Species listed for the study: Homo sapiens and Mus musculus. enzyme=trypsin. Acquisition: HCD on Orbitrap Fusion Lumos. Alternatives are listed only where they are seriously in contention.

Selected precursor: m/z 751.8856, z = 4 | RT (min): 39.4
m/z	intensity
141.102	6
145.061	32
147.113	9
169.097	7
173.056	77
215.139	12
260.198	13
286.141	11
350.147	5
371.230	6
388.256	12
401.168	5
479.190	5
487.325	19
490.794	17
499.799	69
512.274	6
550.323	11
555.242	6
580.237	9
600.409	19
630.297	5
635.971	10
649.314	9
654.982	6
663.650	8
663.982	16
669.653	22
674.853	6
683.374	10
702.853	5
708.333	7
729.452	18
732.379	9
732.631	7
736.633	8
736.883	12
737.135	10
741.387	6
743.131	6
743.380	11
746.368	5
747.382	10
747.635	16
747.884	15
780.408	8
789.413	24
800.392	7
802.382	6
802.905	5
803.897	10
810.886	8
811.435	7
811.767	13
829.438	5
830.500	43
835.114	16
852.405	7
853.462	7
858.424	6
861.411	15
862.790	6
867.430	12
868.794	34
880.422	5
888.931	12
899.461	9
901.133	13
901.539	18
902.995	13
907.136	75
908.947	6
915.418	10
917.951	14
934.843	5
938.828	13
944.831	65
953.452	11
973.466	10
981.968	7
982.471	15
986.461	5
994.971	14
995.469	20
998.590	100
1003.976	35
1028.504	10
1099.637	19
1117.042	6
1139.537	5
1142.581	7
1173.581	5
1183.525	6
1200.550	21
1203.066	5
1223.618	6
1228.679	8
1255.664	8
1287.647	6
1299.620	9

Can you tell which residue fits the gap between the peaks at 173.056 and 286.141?
The step is 113.085; leucine or isoleucine (L/I) has residue mass 113.084 and matches it.

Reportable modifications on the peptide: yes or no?
Affirmative: carbamylation on the N-terminus.

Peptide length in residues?
Its length is 26 residues.

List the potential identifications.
{"[Carbamyl]-ELDTAIRENDVKPDHETPATEIVQLK": "90%"}

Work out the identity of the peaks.
998.590 [y(9)], 173.056 [b(1)], 907.136 [y(24)+++], 499.799 [y(9)++], 944.831 [y(25)+++], 830.500 [y(7)], 1003.976 [b(17)++], 868.794 [y(23)+++], 145.061 [a(1)], 789.413 [y(14)++], 669.653 [b(17)+++], 1200.550 [b(10)], 995.469 [b(17)-NH3++], 487.325 [y(4)], 1099.637 [y(10)], 600.409 [y(5)], 901.539 [y(8)], 729.452 [y(6)], 490.794 [y(9)-H2O++], 747.635 [p-NH3++++], 835.114 [y(22)+++], 747.884 [p-NH3++++ M+1], 994.971 [b(17)-H2O++], 902.995 [y(16)++], 811.767 [y(21)+++ M+1], 260.198 [y(2)], 388.256 [y(3)], 888.931 [b(15)++], 286.141 [b(2)], 953.452 [b(16)++], 550.323 [y(10)++], 747.382 [p-H2O++++], 683.374 [y(12)++], 635.971 [b(16)+++], 732.379 [y(13)-NH3++], 1299.620 [b(11)], 580.237 [internal PDHET], 147.113 [y(1)], 780.408 [y(14)-H2O++], 1228.679 [y(11)], 811.435 [y(21)+++], 853.462 [y(15)++], 169.097 [internal PA], 555.242 [b(5)-H2O], 512.274 [internal PATEI], 1183.525 [b(10)-NH3], 371.230 [y(3)-NH3], 141.102 [internal PA-CO], 802.382 [b(21)+++], 479.190 [internal PDHE], 880.422 [b(15)-NH3++], 350.147 [internal PDH], 401.168 [b(3)], 1203.066 [b(21)++]

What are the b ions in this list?
b1, b2, b3, b10, b11, b15, b16, b17 and b21.

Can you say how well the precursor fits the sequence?
Calculated m/z: 751.8860; error: -0.5 ppm.

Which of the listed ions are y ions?
y1, y2, y3, y4, y5, y6, y7, y8, y9, y10, y11, y12, y14, y15, y16, y21, y22, y23, y24 and y25.